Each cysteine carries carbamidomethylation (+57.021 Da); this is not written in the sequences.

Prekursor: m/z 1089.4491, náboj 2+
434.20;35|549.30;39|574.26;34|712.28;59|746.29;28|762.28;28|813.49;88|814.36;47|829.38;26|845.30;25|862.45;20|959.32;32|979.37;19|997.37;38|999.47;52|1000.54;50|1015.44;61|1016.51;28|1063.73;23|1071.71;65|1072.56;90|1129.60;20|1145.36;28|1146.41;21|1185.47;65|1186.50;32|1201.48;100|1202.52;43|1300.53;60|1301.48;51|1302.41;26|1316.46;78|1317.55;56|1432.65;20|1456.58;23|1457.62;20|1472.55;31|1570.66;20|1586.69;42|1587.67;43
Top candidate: MDDGTQTLPM[Oxidation]PPDNNGTDDK
Match probability: 0.90
PTMs: oxidation on M10 | Elemental formula: C86H136N24O38S2 | Calculated mass: 2176.8889 Da | Explained intensity: 32% | Bond coverage: 4 of 19 | Source protein: Actin-like 11 (Actl11, Q9D5V1) | Protein positions: 112-131
Annotated peaks:
434.20;35 [unknown]|549.30;39 [unknown]|574.26;34 [unknown]|712.28;59 [unknown]|746.29;28 [y7-NH3]|762.28;28 [unknown]|813.49;88 [unknown]|814.36;47 [unknown]|829.38;26 [unknown]|845.30;25 [b8-NH3]|862.45;20 [b8]|959.32;32 [b9]|979.37;19 [unknown]|997.37;38 [unknown]|999.47;52 [unknown]|1000.54;50 [unknown]|1015.44;61 [unknown]|1016.51;28 [unknown]|1063.73;23 [unknown]|1071.71;65 [unknown]|1072.56;90 [y10]|1129.60;20 [unknown]|1145.36;28 [unknown]|1146.41;21 [unknown]|1185.47;65 [b11-H2O]|1186.50;32 [b11-H2O 13C]|1201.48;100 [unknown]|1202.52;43 [unknown]|1300.53;60 [b12]|1301.48;51 [b12 13C]|1302.41;26 [unknown]|1316.46;78 [y12]|1317.55;56 [y12 13C]|1432.65;20 [unknown]|1456.58;23 [unknown]|1457.62;20 [unknown]|1472.55;31 [unknown]|1570.66;20 [unknown]|1586.69;42 [unknown]|1587.67;43 [unknown]

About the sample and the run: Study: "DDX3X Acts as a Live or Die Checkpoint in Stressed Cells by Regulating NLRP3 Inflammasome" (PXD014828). Sample origin: Mus musculus. The sample: material: bone marrow-derived macrophages; extract: antibody immunoprecipitate, in-gel trypsin/LysC digest. Proteins were proteolysed with trypsin. These spectra were measured on Q Exactive. Expect fragment mass errors of up to 0.5 m/z.